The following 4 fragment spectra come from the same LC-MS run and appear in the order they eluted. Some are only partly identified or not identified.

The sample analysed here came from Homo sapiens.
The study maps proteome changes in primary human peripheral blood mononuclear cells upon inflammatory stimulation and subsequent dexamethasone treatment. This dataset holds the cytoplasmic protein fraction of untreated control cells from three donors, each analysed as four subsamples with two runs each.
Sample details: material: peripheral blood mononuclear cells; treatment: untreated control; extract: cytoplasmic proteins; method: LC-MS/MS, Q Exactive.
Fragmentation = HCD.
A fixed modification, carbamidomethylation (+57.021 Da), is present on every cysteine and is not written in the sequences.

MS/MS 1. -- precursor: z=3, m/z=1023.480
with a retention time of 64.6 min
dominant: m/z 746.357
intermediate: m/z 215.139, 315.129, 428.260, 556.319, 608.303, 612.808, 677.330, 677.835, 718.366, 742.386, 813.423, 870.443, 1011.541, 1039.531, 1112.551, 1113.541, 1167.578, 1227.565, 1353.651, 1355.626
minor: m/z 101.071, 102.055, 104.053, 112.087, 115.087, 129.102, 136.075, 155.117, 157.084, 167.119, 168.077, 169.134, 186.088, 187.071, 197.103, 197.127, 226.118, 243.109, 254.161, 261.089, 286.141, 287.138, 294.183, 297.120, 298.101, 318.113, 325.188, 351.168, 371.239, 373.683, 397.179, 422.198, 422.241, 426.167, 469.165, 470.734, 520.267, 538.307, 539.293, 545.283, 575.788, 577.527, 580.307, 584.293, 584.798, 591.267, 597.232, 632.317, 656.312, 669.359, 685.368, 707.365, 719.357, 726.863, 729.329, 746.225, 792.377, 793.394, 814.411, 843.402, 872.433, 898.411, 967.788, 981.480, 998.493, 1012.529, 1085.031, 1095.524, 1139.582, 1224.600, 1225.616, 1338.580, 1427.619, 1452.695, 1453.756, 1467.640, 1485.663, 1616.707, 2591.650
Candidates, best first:
- RPQYSNPPVQGEVMEGADNQGAGEQGRPV isolated at M+1, probability 90%
Labelled peaks:
* 101.071 = imm(Q)
* 102.055 = imm(E)
* 104.053 = imm(M)
* 112.087 = imm(R-NH3)
* 136.075 = imm(Y)
* 186.088 = int(QG)
* 187.071 = int(GE)
* 197.127 = y2-H2O+
* 215.139 = y2+
* 226.118 = int(PQ)
* 243.109 = int(NQ)
* 254.161 = b2+
* 261.089 = int(ME)
* 286.141 = int(GEV)
* 294.183 = int(PPV)
* 297.120 = int(QGE-H2O)
* 315.129 = int(QGE)
* 318.113 = int(MEG)
* 325.188 = int(PVQ)
* 371.239 = y3+
* 373.683 = b6++
* 422.241 = int(PPVQ)
* 428.260 = y4+
* 470.734 = b8++
* 520.267 = b9++
* 539.293 = y5-NH3+
* 545.283 = b4+
* 556.319 = y5+
* 575.788 = b10-NH3++
* 584.293 = b10++
* 584.798 = b10++ 13C
* 608.303 = int(PPVQGE)
* 612.808 = b11++
* 632.317 = b5+
* 677.330 = b12++
* 677.835 = b12++ 13C
* 685.368 = y6+
* 718.366 = a6+
* 726.863 = b13++
* 729.329 = b6-NH3+
* 742.386 = y7+
* 746.357 = b6+
* 792.377 = b14++
* 813.423 = y8+
* 843.402 = b7+
* 870.443 = y9+
* 981.480 = y10-NH3+
* 998.493 = y10+
* 1011.541 = a9+
* 1039.531 = b9+
* 1095.524 = y11-NH3+
* 1112.551 = y11+
* 1167.578 = b10+
* 1224.600 = b11+
* 1227.565 = y12+
* 1338.580 = y14-NH3+
* 1353.651 = b12+
* 1355.626 = y14+
* 1452.695 = b13+
* 1467.640 = y15-NH3+

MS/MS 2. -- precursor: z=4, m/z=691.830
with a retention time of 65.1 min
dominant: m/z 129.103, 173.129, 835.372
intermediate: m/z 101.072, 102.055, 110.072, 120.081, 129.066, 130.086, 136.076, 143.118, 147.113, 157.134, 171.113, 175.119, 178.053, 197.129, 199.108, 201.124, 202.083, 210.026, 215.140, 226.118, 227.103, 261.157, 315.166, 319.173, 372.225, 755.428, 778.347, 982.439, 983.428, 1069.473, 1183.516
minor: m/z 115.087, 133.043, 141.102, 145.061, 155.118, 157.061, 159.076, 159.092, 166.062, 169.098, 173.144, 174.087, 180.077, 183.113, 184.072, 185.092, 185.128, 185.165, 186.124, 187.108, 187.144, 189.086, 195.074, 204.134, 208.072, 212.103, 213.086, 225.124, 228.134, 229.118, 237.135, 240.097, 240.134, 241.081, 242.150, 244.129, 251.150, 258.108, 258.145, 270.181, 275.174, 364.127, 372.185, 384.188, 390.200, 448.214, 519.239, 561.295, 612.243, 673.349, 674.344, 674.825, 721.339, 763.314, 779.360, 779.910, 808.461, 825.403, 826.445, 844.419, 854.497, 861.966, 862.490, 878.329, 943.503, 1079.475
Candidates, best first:
- [+42.0106]-RGGFSSRGGFSSRSLNSFGGCLEGSR, probability 90%
Labelled peaks:
* 102.055 = imm(E)
* 120.081 = imm(F)
* 133.043 = imm(C(cam))
* 175.119 = y1+
* 315.166 = int(SLN)
* 319.173 = y3+
* 448.214 = y4+
* 561.295 = y5+
* 721.339 = y6+
* 778.347 = y7+
* 835.372 = y8+
* 982.439 = y9+
* 1069.473 = y10+
* 1183.516 = y11+

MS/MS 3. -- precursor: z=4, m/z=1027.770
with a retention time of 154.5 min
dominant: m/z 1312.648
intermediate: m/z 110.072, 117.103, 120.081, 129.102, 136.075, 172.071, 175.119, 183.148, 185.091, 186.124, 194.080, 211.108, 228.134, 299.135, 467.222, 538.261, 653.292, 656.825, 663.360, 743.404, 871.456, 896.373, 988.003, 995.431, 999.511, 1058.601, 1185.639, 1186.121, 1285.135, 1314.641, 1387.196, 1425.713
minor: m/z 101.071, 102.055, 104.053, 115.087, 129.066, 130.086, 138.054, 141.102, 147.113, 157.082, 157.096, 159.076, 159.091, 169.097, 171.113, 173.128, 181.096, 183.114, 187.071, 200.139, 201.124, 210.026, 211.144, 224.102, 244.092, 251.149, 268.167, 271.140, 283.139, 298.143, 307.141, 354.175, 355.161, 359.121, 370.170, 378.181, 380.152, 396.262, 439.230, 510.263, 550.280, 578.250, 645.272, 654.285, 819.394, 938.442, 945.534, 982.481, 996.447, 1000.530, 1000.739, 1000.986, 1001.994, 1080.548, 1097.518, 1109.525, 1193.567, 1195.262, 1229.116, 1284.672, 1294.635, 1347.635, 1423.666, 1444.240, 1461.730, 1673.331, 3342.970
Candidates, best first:
- VQPSGGPAADQDVLGEESPLGKPAMLHLPSEQGAPETLQR isolated at M+1, probability 90%
Labelled peaks:
* 101.071 = imm(Q)
* 102.055 = imm(E)
* 104.053 = imm(M)
* 110.072 = imm(H)
* 129.066 = int(GA)
* 141.102 = int(PA-CO)
* 157.096 = int(PS-CO)
* 159.076 = int(AD-CO)
* 169.097 = int(PA)
* 171.113 = int(LG)
* 175.119 = y1+
* 183.148 = int(PL-CO)
* 185.091 = int(PS)
* 186.124 = int(GK)
* 187.071 = int(AD)
* 200.139 = a2+
* 211.108 = b2-NH3+
* 211.144 = int(PL)
* 228.134 = b2+
* 244.092 = int(DQ)
* 251.149 = int(LH)
* 268.167 = int(PLG)
* 283.139 = int(GGPA)
* 299.135 = int(PSGG)
* 354.175 = int(QGAP)
* 355.161 = int(PAAD)
* 359.121 = int(DQD)
* 370.170 = int(QPSG)
* 396.262 = int(PLGK)
* 467.222 = int(PSGGPA)
* 550.280 = int(PAMLH)
* 656.825 = y12++
* 663.360 = int(PAMLHL)
* 743.404 = y6+
* 871.456 = y8+
* 982.481 = y9-NH3+
* 988.003 = y18++
* 999.511 = y9+
* 1080.548 = y20++
* 1185.639 = y22++
* 1284.672 = y24-H2O++
* 1285.135 = y24-NH3++
* 1294.635 = y12-H2O+
* 1312.648 = y12+
* 1425.713 = y13+

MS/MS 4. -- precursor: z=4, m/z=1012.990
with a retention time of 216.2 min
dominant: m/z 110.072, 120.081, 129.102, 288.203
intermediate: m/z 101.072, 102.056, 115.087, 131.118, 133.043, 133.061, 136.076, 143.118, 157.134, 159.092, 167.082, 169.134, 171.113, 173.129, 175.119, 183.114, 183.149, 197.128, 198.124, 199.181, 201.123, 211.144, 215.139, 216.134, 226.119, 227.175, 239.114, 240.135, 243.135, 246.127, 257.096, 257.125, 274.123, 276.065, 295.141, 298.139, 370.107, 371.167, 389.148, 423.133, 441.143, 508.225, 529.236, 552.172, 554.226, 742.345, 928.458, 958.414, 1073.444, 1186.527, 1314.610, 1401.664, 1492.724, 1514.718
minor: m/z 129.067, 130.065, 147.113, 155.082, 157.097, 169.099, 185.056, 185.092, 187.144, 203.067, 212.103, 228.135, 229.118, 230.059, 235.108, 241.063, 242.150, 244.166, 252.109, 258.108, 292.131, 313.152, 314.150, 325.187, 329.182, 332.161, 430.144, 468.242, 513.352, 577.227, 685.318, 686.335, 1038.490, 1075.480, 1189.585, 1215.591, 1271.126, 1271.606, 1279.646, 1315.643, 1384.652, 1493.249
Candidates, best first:
- ICDFENASKPQSIQESTGSIIEVLSKIDSEGGVSANHT isolated at M+1, probability 30%
- ICDFENASKPQSIQ[+0.9840]ESTGSIIEVLSKIDSEGGVSANHT, probability 20%
- ICDFENASKPQ[+0.9840]SIQESTGSIIEVLSKIDSEGGVSANHT, probability 20%
- ICDFEN[+0.9840]ASKPQSIQESTGSIIEVLSKIDSEGGVSANHT, probability 15%
Labelled peaks (first sequence):
* 101.072 = imm(Q)
* 102.056 = y1-H2O+
* 110.072 = imm(H)
* 120.081 = imm(F)
* 129.067 = y2++
* 133.043 = imm(C(cam))
* 239.114 = y2-H2O+
* 246.127 = a2+
* 257.125 = y2+
* 274.123 = b2+
* 295.141 = int(PQS-H2O)
* 313.152 = int(PQS)
* 329.182 = int(QSI)
* 371.167 = y3+
* 389.148 = b3+
* 423.133 = int(CDF)
* 529.236 = y5+
* 552.172 = int(CDFE)
* 685.318 = y7+
* 742.345 = y8+
* 928.458 = y18++
* 958.414 = y10+
* 1073.444 = y11+
* 1186.527 = y12+
* 1215.591 = y24++
* 1271.126 = y25-NH3++
* 1279.646 = y25++
* 1314.610 = y13+
* 1315.643 = b24-NH3++
* 1384.652 = y14-NH3+
* 1401.664 = y14+
* 1514.718 = y15+